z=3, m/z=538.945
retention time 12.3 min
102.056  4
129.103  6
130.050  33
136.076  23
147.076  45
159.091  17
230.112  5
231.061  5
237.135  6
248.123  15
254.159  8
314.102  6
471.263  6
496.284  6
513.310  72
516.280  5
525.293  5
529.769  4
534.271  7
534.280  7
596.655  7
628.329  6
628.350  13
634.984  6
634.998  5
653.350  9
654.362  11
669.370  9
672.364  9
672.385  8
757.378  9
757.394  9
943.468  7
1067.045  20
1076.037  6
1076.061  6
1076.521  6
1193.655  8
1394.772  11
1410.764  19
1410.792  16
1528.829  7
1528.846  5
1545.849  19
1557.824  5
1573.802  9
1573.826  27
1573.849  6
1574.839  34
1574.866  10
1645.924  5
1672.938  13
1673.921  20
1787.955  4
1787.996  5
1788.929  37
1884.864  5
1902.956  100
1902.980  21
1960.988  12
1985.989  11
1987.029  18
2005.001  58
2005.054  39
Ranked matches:
1) NSKITQWEDPRLQ - 90%
Formula: C70H111N21O23
Explained intensity: 24%
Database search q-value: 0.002
Observed mass: 1613.813 Da
Ions assigned: y4 (513.310) | y1 (147.076) | y1-NH3 (130.050) | imm. W (159.091) | y5 (628.350) | b6-H2O (654.362) | y6 (757.378) | b6 (672.364) | y7 (943.468) | y4-NH3 (496.284) | imm. E (102.056)

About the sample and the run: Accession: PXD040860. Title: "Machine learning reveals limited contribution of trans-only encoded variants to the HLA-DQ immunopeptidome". Species sampled: Homo sapiens. Sample details: run type: fraction series; strain: IHW09004; material: HLA-homozygous B lymphoblastoid cells; medium: RPMI with 15% fetal bovine serum and sodium pyruvate; extract: HLA-DQ-bound peptides (SPVL3 antibody affinity eluate); fraction: RP-HPLC fraction 20. The peptides went into the measurement without being digested by a protease. Which instrument? TripleTOF 5600.